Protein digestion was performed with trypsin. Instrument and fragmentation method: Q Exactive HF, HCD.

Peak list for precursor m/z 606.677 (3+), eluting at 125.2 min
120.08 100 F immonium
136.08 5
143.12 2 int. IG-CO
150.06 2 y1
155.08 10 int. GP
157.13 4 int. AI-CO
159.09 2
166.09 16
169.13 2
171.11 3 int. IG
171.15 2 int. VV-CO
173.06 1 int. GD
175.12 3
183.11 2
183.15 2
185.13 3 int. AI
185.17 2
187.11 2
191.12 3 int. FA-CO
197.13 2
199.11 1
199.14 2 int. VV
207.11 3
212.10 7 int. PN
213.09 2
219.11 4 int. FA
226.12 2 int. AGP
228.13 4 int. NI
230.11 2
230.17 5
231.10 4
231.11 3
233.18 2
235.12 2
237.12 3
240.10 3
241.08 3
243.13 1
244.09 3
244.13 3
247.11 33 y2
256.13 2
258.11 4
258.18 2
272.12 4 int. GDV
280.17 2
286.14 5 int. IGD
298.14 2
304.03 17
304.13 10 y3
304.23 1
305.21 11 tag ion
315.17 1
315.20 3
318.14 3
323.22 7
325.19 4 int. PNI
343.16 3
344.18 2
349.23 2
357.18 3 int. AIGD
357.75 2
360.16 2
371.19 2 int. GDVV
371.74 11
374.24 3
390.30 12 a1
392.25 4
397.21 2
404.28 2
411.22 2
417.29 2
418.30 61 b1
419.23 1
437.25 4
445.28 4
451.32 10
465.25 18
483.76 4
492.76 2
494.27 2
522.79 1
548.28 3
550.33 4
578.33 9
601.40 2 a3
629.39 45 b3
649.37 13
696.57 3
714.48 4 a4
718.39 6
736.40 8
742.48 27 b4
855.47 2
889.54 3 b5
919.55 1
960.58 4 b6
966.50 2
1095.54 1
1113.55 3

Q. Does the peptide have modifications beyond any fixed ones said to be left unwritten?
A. Yes. Modification(s): a TMTpro tag on the N-terminus.

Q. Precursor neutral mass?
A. 1817.009 Da, calculated as (m/z − 1.00728) × 3.

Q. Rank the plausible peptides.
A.
#1 (tmtpro)-IPNIFAIGDVVAGPM | 99%